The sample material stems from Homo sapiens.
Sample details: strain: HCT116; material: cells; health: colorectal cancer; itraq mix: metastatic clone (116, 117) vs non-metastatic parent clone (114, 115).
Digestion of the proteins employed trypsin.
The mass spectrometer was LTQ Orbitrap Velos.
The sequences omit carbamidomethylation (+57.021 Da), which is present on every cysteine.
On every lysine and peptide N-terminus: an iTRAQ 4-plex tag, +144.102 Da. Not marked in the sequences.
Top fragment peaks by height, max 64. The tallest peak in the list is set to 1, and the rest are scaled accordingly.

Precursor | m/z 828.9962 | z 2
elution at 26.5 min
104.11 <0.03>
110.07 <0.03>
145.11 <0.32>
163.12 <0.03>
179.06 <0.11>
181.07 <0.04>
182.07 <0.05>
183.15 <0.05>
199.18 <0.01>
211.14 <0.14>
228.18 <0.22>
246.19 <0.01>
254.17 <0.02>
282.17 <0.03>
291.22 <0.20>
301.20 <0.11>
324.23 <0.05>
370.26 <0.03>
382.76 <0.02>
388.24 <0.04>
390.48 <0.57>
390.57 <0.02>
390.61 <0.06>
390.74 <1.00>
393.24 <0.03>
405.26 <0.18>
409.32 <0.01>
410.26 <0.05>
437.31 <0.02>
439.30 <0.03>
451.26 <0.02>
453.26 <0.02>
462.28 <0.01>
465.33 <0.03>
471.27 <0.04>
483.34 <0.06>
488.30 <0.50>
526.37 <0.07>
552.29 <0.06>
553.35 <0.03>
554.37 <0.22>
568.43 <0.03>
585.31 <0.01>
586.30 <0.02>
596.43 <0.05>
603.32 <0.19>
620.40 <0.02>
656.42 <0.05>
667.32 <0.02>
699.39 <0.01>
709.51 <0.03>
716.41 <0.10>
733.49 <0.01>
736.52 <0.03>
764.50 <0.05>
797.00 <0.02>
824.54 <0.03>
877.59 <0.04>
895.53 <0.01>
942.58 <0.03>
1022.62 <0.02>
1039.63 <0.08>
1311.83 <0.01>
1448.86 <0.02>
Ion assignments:
y_1 +K	291.22
y_2 +N	405.26
y_3 +M(ox)	552.29
y_4 +D	667.32
b_1 +H	282.17
b_2 +K	554.37
b_4 +PL	764.50
b_5 +L	877.59
b_5^2	439.30
b_7^2 +ID	553.35
y_2-NH3	388.24
y_3-CH4SO	488.30
y_4-CH4SO	603.32
y_5-CH4SO	716.41
y_7-CH4SO	942.58
y_8-CH4SO	1039.63
y_9-CH4SO	1311.83
a_1	254.17
a_2	526.37
precursor-CH4SO^2	797.00
immonium H	110.07
tag ion	145.11
First choice: HKPLLIDM(ox)NK (confident)
Modifications: oxidation on M8 | Formula: C66[13C]9H129N18[15N]3O18S | Calculated monoisotopic mass: 1655.9758 Da | Intensity explained: 42% | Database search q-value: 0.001 | Measured neutral mass: 1655.978 Da